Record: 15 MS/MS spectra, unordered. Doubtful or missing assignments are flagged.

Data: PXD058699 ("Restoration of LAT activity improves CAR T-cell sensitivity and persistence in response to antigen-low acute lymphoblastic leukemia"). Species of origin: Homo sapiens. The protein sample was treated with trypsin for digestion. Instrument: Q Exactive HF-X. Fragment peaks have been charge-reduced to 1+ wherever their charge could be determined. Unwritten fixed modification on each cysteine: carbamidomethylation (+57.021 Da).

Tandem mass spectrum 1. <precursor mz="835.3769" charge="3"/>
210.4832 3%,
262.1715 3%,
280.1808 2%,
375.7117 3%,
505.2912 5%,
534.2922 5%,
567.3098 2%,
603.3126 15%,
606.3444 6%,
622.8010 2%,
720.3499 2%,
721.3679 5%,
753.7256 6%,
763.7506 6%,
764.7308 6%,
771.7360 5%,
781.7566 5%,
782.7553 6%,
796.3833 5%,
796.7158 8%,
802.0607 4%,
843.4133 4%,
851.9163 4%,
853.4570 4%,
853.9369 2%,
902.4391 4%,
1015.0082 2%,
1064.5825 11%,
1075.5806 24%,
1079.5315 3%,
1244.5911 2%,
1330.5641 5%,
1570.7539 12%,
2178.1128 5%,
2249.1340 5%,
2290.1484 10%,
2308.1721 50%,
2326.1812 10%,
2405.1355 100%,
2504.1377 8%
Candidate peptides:
1) SR[+6.0201]FHS[+79.9663]PSTTWS[+79.9663]PNK[+4.0251]DTPQEK[+4.0251]: 0.80
Labelled peaks:
y2 280.18
y4 505.29
y5 606.34
y6 721.37
y9 1064.58
y15++ 902.44
b4 534.29
y2-H2O 262.17
y10-H3PO4++ 567.31
b5-H3PO4 603.31
parent 2504.14

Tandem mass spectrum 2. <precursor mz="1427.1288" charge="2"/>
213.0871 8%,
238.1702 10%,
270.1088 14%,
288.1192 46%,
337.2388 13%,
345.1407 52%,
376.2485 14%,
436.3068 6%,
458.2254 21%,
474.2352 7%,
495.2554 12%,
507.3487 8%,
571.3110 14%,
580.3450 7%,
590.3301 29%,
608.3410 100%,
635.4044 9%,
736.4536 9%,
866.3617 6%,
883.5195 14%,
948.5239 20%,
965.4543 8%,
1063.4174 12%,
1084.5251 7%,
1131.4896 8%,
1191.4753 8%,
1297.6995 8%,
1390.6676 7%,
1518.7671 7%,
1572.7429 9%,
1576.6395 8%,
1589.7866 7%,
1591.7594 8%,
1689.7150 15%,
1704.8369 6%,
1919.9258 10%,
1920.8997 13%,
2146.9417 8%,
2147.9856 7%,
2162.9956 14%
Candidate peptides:
1) GTVS[+79.9663]PALPTGES[+79.9663]PEWVQEQGALLGPDG isolated at M+1: 0.80
2) GT[+79.9663]VSPALPTGES[+79.9663]PEWVQEQGALLGPDG isolated at M+1: 0.10
Positional isomers that this scan does not fully resolve.
Protein: Zinc finger protein 358 (ZNF358, Q9NW07) | Protein's organism: Homo sapiens
Labelled peaks, assuming the first:
y3 288.12
y4 345.14
y5 458.23
y6 571.31
y11 1084.53
y20 2146.94
y3-H2O 270.11
b6-H3PO4 495.26
b7-H3PO4 608.34
int. PD 213.09

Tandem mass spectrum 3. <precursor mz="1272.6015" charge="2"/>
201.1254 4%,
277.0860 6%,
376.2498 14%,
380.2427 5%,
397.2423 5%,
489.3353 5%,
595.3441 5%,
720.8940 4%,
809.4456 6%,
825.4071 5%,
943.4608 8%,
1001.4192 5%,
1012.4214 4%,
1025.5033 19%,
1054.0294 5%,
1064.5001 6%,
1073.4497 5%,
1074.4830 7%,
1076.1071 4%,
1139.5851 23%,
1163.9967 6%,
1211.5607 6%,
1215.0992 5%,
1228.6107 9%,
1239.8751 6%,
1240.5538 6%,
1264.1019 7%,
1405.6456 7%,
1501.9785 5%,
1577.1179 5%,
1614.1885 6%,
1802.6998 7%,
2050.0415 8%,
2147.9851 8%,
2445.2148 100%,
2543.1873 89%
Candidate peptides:
1) LPSVPTVDSVS[+79.9663]QDPVSNMSITER[+6.0201]: 0.30
2) LPSVPTVDS[+79.9663]VSQDPVSNMSITER[+6.0201]: 0.30
Positional isomers that this scan does not fully resolve.
Labelled peaks, assuming the first:
y8 943.46
y10 1139.59
y19 2147.99
y19++ 1074.48
b4 397.24
b6 595.34
b8 809.45
b13 1405.65
y9-NH3 1025.50
parent-NH3++ 1264.10

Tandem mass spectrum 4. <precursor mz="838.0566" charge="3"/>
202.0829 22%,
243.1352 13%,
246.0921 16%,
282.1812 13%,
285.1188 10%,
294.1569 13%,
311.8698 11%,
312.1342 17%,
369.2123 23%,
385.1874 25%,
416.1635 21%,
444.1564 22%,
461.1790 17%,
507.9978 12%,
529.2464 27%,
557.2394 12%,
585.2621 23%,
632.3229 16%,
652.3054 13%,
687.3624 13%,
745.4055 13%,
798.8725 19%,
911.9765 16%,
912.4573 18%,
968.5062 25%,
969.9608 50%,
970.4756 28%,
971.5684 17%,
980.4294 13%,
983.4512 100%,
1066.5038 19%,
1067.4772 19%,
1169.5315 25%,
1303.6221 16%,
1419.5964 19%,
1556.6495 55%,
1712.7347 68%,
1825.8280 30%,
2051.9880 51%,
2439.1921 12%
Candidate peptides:
1) AGSNMLLIGVHGPTT[+79.9663]PCEEVSMK[+4.0251]: 0.80
2) AGSNMLLIGVHGPT[+79.9663]TPCEEVSMK[+4.0251]: 0.05
Positional isomers that this scan does not fully resolve.
Protein: Filamin-B (FLNB, O75369) | Protein's organism: Homo sapiens
Labelled peaks, assuming the first:
y2 282.18
y3 369.21
y8 983.45
y12 1419.60
y13 1556.65
y15 1712.73
y16 1825.83
y17++ 969.96
y18 2051.99
b5 461.18
b7 687.36
y9-H3PO4 1066.50
b4-H2O 312.13
b5-NH3 444.16
b6-NH3 557.24
int. SN 202.08
int. NM 246.09
int. GVH 294.16

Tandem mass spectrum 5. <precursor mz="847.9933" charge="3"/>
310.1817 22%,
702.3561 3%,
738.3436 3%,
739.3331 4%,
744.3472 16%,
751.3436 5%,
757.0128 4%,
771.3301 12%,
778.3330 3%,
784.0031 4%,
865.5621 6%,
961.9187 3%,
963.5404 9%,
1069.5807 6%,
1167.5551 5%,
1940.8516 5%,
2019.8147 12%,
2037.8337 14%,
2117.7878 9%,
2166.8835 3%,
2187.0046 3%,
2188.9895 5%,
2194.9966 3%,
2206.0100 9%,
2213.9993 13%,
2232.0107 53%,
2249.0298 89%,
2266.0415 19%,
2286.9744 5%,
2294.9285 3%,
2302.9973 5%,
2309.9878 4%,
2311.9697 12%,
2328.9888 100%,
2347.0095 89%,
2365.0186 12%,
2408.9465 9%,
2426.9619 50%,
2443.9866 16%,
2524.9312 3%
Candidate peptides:
1) HY[+79.9663]PDIHNAS[+79.9663]TDGQEDDR[+6.0201]EDR[+6.0201]: 0.10
2) HY[+79.9663]PDIHNAST[+79.9663]DGQEDDR[+6.0201]EDR[+6.0201]: 0.10
3) HYPDIHNAS[+79.9663]T[+79.9663]DGQEDDR[+6.0201]EDR[+6.0201]: 0.10
Positional isomers that this scan does not fully resolve.
Labelled peaks, assuming the first:
y5 702.36
b17 2117.79
b17-H3PO4 2019.81

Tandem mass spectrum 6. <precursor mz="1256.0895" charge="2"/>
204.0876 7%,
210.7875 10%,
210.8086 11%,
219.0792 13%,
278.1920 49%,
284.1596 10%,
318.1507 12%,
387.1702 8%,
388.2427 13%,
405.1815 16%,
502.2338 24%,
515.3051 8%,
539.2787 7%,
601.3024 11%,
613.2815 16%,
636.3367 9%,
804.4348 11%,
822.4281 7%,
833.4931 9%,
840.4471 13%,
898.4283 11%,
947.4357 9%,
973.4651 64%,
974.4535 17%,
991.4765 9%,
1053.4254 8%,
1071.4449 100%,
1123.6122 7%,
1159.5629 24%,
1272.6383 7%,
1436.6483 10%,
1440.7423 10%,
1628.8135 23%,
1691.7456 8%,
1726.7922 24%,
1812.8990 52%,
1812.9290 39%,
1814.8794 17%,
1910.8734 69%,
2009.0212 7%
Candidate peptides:
1) SMVSPVPSPTGTISVPNSCPAS[+79.9663]PR[+6.0201]: 0.90
Modified residues: phosphorylation on S22 and a heavy SILAC label on R24 | Error: +0.1 ppm | Protein: Forkhead box protein K1 (FOXK1, P85037) | Protein's organism: Homo sapiens | Order taken from the database: S1-M2, P7-S8, P9-V15, P16-C19, P20-S22, P23-R24
Labelled peaks:
y2 278.19
y5 613.28
y9 1071.44
y16 1726.79
y18 1910.87
b2 219.08
b3 318.15
b4 405.18
b5 502.23
b6 601.30
b15 1440.74
y5-H3PO4 515.31
y9-H3PO4 973.47
y9-H2O 1053.43
y11-H3PO4 1159.56
y12-H3PO4 1272.64
y16-H3PO4 1628.81
y18-H3PO4 1812.90
y18-NH3++ 947.44
y20-H3PO4 2009.02
b4-H2O 387.17
int. VSP 284.16

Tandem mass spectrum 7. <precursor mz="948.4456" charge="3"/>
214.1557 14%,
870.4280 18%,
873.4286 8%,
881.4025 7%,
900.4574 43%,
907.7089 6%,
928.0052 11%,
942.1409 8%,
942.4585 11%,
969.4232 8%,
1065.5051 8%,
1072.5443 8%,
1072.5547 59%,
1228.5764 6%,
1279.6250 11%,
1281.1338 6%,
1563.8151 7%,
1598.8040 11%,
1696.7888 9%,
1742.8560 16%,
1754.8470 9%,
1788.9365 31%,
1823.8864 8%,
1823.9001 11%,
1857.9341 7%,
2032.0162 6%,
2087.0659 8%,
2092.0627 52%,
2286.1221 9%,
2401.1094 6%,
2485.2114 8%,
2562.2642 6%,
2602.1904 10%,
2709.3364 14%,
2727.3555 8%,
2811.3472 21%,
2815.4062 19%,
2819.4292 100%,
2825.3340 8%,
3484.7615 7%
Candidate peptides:
1) QIAESANSSS[+79.9663]PQSSAGGK[+4.0251]PAMSYASALR[+6.0201]: 0.35
2) QIAESANS[+79.9663]SSPQSSAGGK[+4.0251]PAMSYASALR[+6.0201]: 0.10
3) QIAESANSS[+79.9663]SPQSSAGGK[+4.0251]PAMSYASALR[+6.0201]: 0.05
Positional isomers that this scan does not fully resolve.
Labelled peaks, assuming the first:
y10 1072.55
y16 1563.82
y18 1788.94
y21++ 1065.51
y26 2602.19
y19-H3PO4 1857.93
y21-H3PO4 2032.02
a2 214.16
parent-H2O+++ 942.46

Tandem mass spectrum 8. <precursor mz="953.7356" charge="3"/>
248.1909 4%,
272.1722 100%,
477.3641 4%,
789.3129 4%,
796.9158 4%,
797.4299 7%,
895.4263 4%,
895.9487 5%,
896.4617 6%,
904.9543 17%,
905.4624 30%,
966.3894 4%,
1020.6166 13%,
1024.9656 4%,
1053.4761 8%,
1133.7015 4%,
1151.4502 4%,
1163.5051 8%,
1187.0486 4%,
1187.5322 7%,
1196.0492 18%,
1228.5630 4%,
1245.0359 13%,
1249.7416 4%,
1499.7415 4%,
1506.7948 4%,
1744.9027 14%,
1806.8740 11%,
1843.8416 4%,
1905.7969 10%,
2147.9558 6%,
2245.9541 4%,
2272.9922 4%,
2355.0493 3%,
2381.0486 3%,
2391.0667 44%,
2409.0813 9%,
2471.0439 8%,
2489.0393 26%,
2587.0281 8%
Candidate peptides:
1) S[+79.9663]ESGTDLREHS[+79.9663]PSESEKEVVGADPR isolated at M+1: 0.30
Labelled peaks:
y2 272.17
y14 1499.74
b23 2587.03
b20-H3PO4 2245.95
b22-H3PO4++ 1187.53
b23-H3PO4 2489.04
b23-H3PO4++ 1245.04

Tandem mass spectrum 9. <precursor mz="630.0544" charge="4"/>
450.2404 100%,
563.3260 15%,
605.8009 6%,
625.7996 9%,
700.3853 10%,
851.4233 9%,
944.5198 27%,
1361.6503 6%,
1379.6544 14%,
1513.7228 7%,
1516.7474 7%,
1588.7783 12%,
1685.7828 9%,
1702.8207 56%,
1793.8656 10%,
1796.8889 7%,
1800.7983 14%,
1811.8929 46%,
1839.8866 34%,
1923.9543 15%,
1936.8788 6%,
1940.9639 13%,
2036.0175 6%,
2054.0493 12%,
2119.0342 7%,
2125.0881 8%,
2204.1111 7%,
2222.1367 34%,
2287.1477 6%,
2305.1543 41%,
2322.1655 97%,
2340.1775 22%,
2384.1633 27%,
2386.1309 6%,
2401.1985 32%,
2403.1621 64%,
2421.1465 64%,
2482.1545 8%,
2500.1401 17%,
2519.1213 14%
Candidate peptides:
1) QS[+79.9663]PALQHR[+6.0201]PMGQSQANHIPGDR[+6.0201]: 0.90
Modified residues: phosphorylation on S2, a heavy SILAC label on R8 and a heavy SILAC label on R22 | Error: -0.4 ppm | Protein: Membrane-associated guanylate kinase, WW and PDZ domain-containing protein 3 (MAGI3, Q5TCQ9) | Protein's organism: Homo sapiens | Order taken from the database: Q1-S2, Q6-R8, P9-N16, P19-R22
Labelled peaks:
y4 450.24
y5 563.33
y6 700.39
y14 1513.72
y17 1940.96
y18 2054.05
y19 2125.09
y20 2222.14
y11-H2O++ 605.80
y17-NH3 1923.95
y20-H2O 2204.11
b16-NH3 1800.80
b17-H2O 1936.88
parent-NH3++++ 625.80

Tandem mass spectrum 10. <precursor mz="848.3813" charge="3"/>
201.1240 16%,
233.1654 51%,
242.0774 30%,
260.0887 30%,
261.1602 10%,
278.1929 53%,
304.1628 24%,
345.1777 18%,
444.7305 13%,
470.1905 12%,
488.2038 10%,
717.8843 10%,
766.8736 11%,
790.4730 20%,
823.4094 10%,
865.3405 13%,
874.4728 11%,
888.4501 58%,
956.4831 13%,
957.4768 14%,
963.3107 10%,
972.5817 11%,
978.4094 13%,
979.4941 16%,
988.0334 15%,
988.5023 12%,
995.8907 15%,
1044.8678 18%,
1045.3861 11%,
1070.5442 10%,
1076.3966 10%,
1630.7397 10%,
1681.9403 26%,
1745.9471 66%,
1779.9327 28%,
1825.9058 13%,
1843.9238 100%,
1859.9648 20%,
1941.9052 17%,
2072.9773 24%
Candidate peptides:
1) GSDIDNPTLTVM[+15.9949]DIS[+79.9663]PPSR[+6.0201]S[+79.9663]PR[+6.0201]: 0.90
Modified residues: oxidation on M12, phosphorylation on S15, a heavy SILAC label on R19, phosphorylation on S20 and a heavy SILAC label on R22 | Error: +0.2 ppm | Protein: Mitogen-activated protein kinase kinase kinase 2 (MAP3K2, Q9Y2U5) | Protein's organism: Homo sapiens | Order taken from the database: G1-D3, I4-D5, P7-L9, T10-S15, P16-S18, R19-S20, P21-R22
Labelled peaks:
y2 278.19
y4++ 304.16
y7 888.45
y7++ 444.73
y13 1630.74
y16 1941.91
b3 260.09
b5 488.20
y7-H3PO4 790.47
y8-H3PO4 957.48
y9-H3PO4 1070.54
y13-H3PO4++ 766.87
y14-H3PO4++ 823.41
y16-H3PO4 1843.92
y17-H3PO4++ 979.49
y18-H3PO4 2072.98
b3-H2O 242.08
b5-H2O 470.19
int. TV 201.12

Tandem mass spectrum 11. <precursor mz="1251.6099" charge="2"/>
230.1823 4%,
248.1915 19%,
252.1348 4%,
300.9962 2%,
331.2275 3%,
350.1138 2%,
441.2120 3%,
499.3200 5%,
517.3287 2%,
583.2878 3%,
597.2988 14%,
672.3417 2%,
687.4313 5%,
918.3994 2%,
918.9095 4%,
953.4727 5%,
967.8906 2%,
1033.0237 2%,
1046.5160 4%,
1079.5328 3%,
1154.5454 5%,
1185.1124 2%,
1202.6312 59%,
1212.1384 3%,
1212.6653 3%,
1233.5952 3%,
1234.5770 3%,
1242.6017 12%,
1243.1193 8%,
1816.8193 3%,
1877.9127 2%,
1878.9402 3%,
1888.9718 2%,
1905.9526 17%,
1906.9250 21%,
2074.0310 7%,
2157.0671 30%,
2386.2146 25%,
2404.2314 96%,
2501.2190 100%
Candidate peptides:
1) LLNPSR[+6.0201]PQSTESQSTSGEPAT[+79.9663]PK[+4.0251]: 0.60
Labelled peaks:
y2 248.19
y5 597.30
b6 687.43
b18 1905.95
b18++ 953.47
b20 2074.03
y2-H2O 230.18
y3-H3PO4 331.23
y5-H3PO4 499.32
b21-H3PO4 2157.07
parent-H3PO4++ 1202.63
parent-H2O++ 1242.60
int. PAT[+79.9663] 350.11

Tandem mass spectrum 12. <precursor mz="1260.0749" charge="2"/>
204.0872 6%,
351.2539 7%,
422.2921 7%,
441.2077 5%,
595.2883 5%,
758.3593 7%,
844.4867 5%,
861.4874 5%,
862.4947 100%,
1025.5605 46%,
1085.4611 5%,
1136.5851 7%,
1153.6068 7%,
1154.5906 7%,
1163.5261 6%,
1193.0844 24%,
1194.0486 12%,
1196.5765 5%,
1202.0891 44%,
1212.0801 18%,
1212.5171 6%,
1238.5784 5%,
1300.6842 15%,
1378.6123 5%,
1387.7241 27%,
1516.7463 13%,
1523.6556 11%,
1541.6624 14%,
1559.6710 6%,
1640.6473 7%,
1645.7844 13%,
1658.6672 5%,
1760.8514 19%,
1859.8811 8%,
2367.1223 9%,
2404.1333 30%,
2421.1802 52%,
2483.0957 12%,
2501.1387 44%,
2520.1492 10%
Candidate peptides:
1) EK[+4.0251]GS[+79.9663]SSVDEESFQYPSQQATVK[+4.0251]: 0.50
2) EK[+4.0251]GSS[+79.9663]SVDEESFQYPSQQATVK[+4.0251]: 0.30
3) EK[+4.0251]GSSS[+79.9663]VDEESFQYPSQQATVK[+4.0251]: 0.20
Positional isomers that this scan does not fully resolve.
Protein: HMG domain-containing protein 4 (HMGXB4, Q9UGU5) | Protein's organism: Homo sapiens
Labelled peaks, assuming the first:
y3 351.25
y4 422.29
y8 862.49
y9 1025.56
y10 1153.61
y11 1300.68
y12 1387.72
y13 1516.75
y14 1645.78
y15 1760.85
y16 1859.88
y8-H2O 844.49
y10-NH3 1136.59
b14-H3PO4 1559.67
b14-NH3 1640.65
int. PSQQ 441.21

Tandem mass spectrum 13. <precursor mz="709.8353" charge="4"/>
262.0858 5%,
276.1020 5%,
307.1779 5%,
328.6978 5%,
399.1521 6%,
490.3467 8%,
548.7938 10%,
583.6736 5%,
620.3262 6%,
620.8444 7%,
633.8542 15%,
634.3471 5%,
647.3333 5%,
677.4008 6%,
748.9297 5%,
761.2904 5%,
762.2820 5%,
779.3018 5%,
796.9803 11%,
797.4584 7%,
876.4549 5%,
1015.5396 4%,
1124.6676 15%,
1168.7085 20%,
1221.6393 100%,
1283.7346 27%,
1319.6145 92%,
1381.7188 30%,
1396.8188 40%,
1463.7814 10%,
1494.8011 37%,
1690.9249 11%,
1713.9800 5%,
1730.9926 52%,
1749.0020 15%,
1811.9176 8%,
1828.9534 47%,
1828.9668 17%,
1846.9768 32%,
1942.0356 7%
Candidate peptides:
1) AGM[+15.9949]SSNQSISS[+79.9663]PVLDAVPR[+6.0201]T[+79.9663]PSR[+6.0201]ER[+6.0201]: 0.65
2) AGM[+15.9949]SSNQSIS[+79.9663]SPVLDAVPR[+6.0201]T[+79.9663]PSR[+6.0201]ER[+6.0201]: 0.10
3) AGM[+15.9949]SSNQSISS[+79.9663]PVLDAVPR[+6.0201]TPS[+79.9663]R[+6.0201]ER[+6.0201]: 0.10
Positional isomers that this scan does not fully resolve.
Protein: Serine/arginine repetitive matrix protein 2 (SRRM2, Q9UQ35) | Protein's organism: Homo sapiens
Labelled peaks, assuming the first:
y5++ 328.70
y8++ 548.79
y10++ 633.85
y11 1381.72
y12 1494.80
y14 1690.92
b3 276.10
b8 779.30
y10-H3PO4 1168.71
y11-H3PO4 1283.73
y12-H3PO4 1396.82
y14-H3PO4++ 796.98
y16-H3PO4 1846.98
b8-H2O 761.29
b8-NH3 762.28
b24-H2O++ 1319.61

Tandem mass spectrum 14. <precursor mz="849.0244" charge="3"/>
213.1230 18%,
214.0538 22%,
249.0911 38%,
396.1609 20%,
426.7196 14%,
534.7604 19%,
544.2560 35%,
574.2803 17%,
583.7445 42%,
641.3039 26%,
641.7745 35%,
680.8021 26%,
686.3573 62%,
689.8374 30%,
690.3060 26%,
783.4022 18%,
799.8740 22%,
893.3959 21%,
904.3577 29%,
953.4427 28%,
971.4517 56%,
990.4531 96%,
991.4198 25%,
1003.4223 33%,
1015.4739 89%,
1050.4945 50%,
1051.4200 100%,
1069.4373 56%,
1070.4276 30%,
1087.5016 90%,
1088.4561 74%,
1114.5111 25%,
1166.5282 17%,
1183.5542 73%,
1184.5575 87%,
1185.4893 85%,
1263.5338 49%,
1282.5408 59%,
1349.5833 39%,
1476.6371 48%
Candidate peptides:
1) ESS[+79.9663]PPR[+6.0201]EEAPPPPPPTEDS[+79.9663]CAK[+4.0251]: 0.50
2) ESS[+79.9663]PPR[+6.0201]EEAPPPPPPT[+79.9663]EDSCAK[+4.0251]: 0.25
3) ES[+79.9663]SPPR[+6.0201]EEAPPPPPPTEDS[+79.9663]CAK[+4.0251]: 0.10
4) ES[+79.9663]SPPR[+6.0201]EEAPPPPPPT[+79.9663]EDSCAK[+4.0251]: 0.05
Positional isomers that this scan does not fully resolve.
Protein: DNA-binding protein SATB2 (SATB2, Q9UPW6) | Protein's organism: Homo sapiens
Labelled peaks, assuming the first:
y10 1185.49
y11 1282.54
y11++ 641.77
y12++ 690.31
y13 1476.64
b9 1069.44
b10++ 583.74
b11 1263.53
b12++ 680.80
y8-H3PO4 893.40
y9-H3PO4 990.45
y9-H2O 1070.43
y10-H3PO4 1087.50
y10-H3PO4++ 544.26
y11-H3PO4 1184.56
y13-H3PO4++ 689.84
b9-H3PO4 971.45
b9-H2O 1051.42
b10-H3PO4++ 534.76
int. PPR[+6.0201]EEA 686.36

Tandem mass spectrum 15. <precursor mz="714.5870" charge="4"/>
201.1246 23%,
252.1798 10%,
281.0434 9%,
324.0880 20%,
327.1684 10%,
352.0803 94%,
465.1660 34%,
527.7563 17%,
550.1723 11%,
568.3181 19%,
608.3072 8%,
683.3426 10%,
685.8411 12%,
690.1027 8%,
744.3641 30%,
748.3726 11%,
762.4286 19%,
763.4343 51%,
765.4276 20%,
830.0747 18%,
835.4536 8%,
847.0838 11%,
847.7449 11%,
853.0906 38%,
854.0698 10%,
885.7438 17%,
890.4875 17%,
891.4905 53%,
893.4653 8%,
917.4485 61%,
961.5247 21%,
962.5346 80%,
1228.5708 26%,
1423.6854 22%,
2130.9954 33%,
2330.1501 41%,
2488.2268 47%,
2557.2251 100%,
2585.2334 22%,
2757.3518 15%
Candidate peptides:
1) SLS[+79.9663]GTVVSER[+6.0201]EEAPVSSHSFDSSNVR[+6.0201]: 0.45
2) SLSGT[+79.9663]VVSER[+6.0201]EEAPVSSHSFDSSNVR[+6.0201]: 0.30
3) SLSGTVVS[+79.9663]ER[+6.0201]EEAPVSSHSFDSSNVR[+6.0201]: 0.15
Positional isomers that this scan does not fully resolve.
Protein: Ubiquitin carboxyl-terminal hydrolase 54 (USP54, Q70EL1) | Protein's organism: Homo sapiens
Labelled peaks, assuming the first:
y5 568.32
y6 683.34
y8 917.45
y9++ 527.76
y11 1228.57
y14++ 748.37
y20+++ 744.36
y21 2330.15
y23 2488.23
y23+++ 830.07
y24+++ 885.74
b2 201.12
y24-H3PO4 2557.23
b4-H3PO4 327.17
parent-H3PO4++++ 690.10